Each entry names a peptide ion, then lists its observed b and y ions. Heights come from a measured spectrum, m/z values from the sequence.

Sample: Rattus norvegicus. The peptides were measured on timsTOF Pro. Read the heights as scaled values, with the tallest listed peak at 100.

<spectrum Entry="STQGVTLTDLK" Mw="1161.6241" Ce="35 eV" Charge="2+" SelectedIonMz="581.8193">
<peak_list>
<ion mz="260.197" intensity="53" ann="y2"/>
<ion mz="375.224" intensity="46" ann="y3"/>
<ion mz="473.235" intensity="45" ann="b5"/>
<ion mz="476.271" intensity="49" ann="y4"/>
<ion mz="574.283" intensity="18" ann="b6"/>
<ion mz="589.356" intensity="30" ann="y5"/>
<ion mz="690.403" intensity="60" ann="y6"/>
<ion mz="789.472" intensity="35" ann="y7"/>
<ion mz="846.493" intensity="100" ann="y8"/>
<ion mz="974.552" intensity="18" ann="y9"/>
<ion mz="1075.599" intensity="6" ann="y10"/>
</peak_list>
</spectrum>

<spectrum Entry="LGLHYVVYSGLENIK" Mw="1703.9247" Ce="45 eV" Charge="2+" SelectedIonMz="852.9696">
<peak_list>
<ion mz="374.240" intensity="11" ann="y3"/>
<ion mz="421.256" intensity="75" ann="b4"/>
<ion mz="584.319" intensity="38" ann="b5"/>
<ion mz="673.388" intensity="31" ann="y6"/>
<ion mz="683.388" intensity="32" ann="b6"/>
<ion mz="760.420" intensity="33" ann="y7"/>
<ion mz="782.456" intensity="100" ann="b7"/>
<ion mz="923.483" intensity="44" ann="y8"/>
<ion mz="1022.552" intensity="13" ann="y9"/>
<ion mz="1032.551" intensity="37" ann="b9"/>
<ion mz="1089.573" intensity="25" ann="b10"/>
<ion mz="1121.620" intensity="26" ann="y10"/>
<ion mz="1202.657" intensity="48" ann="b11"/>
<ion mz="1284.683" intensity="31" ann="y11"/>
<ion mz="1558.826" intensity="27" ann="b14"/>
</peak_list>
</spectrum>

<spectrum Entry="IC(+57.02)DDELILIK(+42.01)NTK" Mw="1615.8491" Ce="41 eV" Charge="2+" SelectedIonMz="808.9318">
<peak_list>
<ion mz="248.160" intensity="35" ann="y2"/>
<ion mz="274.122" intensity="31" ann="b2"/>
<ion mz="362.203" intensity="32" ann="y3"/>
<ion mz="389.149" intensity="34" ann="b3"/>
<ion mz="504.176" intensity="18" ann="b4"/>
<ion mz="532.309" intensity="100" ann="y4"/>
<ion mz="633.218" intensity="97" ann="b5"/>
<ion mz="645.393" intensity="88" ann="y5"/>
<ion mz="746.303" intensity="28" ann="b6"/>
<ion mz="758.477" intensity="66" ann="y6"/>
<ion mz="859.387" intensity="73" ann="b7"/>
<ion mz="871.561" intensity="39" ann="y7"/>
<ion mz="972.471" intensity="28" ann="b8"/>
<ion mz="984.645" intensity="59" ann="y8"/>
<ion mz="1085.555" intensity="27" ann="b9"/>
<ion mz="1113.688" intensity="26" ann="y9"/>
<ion mz="1228.715" intensity="8" ann="y10"/>
<ion mz="1255.660" intensity="17" ann="b10"/>
<ion mz="1343.742" intensity="23" ann="y11"/>
<ion mz="1503.772" intensity="18" ann="y12"/>
</peak_list>
</spectrum>

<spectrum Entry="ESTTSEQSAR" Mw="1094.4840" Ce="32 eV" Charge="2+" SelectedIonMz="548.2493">
<peak_list>
<ion mz="217.082" intensity="6" ann="b2"/>
<ion mz="246.156" intensity="5" ann="y2"/>
<ion mz="333.188" intensity="20" ann="y3"/>
<ion mz="419.177" intensity="6" ann="b4"/>
<ion mz="461.247" intensity="15" ann="y4"/>
<ion mz="590.289" intensity="41" ann="y5"/>
<ion mz="677.321" intensity="100" ann="y6"/>
<ion mz="763.310" intensity="5" ann="b7"/>
<ion mz="778.369" intensity="35" ann="y7"/>
<ion mz="879.417" intensity="24" ann="y8"/>
<ion mz="921.380" intensity="5" ann="b9"/>
<ion mz="966.449" intensity="12" ann="y9"/>
</peak_list>
</spectrum>

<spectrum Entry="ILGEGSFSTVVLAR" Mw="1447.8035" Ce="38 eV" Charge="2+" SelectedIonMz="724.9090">
<peak_list>
<ion mz="227.175" intensity="61" ann="b2"/>
<ion mz="284.197" intensity="66" ann="b3"/>
<ion mz="359.240" intensity="73" ann="y3"/>
<ion mz="458.309" intensity="100" ann="y4"/>
<ion mz="470.261" intensity="60" ann="b5"/>
<ion mz="557.377" intensity="30" ann="y5"/>
<ion mz="658.425" intensity="40" ann="y6"/>
<ion mz="704.361" intensity="40" ann="b7"/>
<ion mz="745.457" intensity="44" ann="y7"/>
<ion mz="892.525" intensity="36" ann="y8"/>
<ion mz="979.557" intensity="28" ann="y9"/>
<ion mz="1036.579" intensity="43" ann="y10"/>
<ion mz="1165.621" intensity="36" ann="y11"/>
<ion mz="1203.662" intensity="16" ann="b12"/>
<ion mz="1222.643" intensity="60" ann="y12"/>
</peak_list>
</spectrum>

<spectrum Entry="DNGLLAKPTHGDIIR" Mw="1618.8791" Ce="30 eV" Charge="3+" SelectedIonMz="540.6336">
<peak_list>
<ion mz="230.077" intensity="58" ann="b2"/>
<ion mz="287.099" intensity="31" ann="b3"/>
<ion mz="355.701" intensity="39" ann="y6²⁺"/>
<ion mz="400.183" intensity="30" ann="b4"/>
<ion mz="401.287" intensity="26" ann="y3"/>
<ion mz="406.225" intensity="34" ann="y7²⁺"/>
<ion mz="454.751" intensity="80" ann="y8²⁺"/>
<ion mz="455.753" intensity="71" ann="b9²⁺"/>
<ion mz="513.267" intensity="33" ann="b5"/>
<ion mz="518.799" intensity="100" ann="y9²⁺"/>
<ion mz="554.317" intensity="5" ann="y10²⁺"/>
<ion mz="573.336" intensity="67" ann="y5"/>
<ion mz="610.307" intensity="15" ann="b12²⁺"/>
<ion mz="610.859" intensity="59" ann="y11²⁺"/>
<ion mz="667.401" intensity="52" ann="y12²⁺"/>
<ion mz="695.912" intensity="91" ann="y13²⁺"/>
<ion mz="710.394" intensity="30" ann="y6"/>
<ion mz="811.442" intensity="26" ann="y7"/>
<ion mz="908.495" intensity="66" ann="y8"/>
<ion mz="910.499" intensity="31" ann="b9"/>
<ion mz="1036.590" intensity="15" ann="y9"/>
<ion mz="1107.627" intensity="6" ann="y10"/>
</peak_list>
</spectrum>

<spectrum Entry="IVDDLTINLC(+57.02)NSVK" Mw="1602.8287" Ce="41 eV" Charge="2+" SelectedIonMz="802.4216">
<peak_list>
<ion mz="443.214" intensity="100" ann="b4"/>
<ion mz="447.256" intensity="38" ann="y4"/>
<ion mz="556.298" intensity="85" ann="b5"/>
<ion mz="607.287" intensity="58" ann="y5"/>
<ion mz="657.345" intensity="82" ann="b6"/>
<ion mz="720.371" intensity="44" ann="y6"/>
<ion mz="834.414" intensity="62" ann="y7"/>
<ion mz="947.498" intensity="61" ann="y8"/>
<ion mz="1048.546" intensity="47" ann="y9"/>
<ion mz="1161.630" intensity="70" ann="y10"/>
<ion mz="1276.657" intensity="54" ann="y11"/>
<ion mz="1391.683" intensity="44" ann="y12"/>
</peak_list>
</spectrum>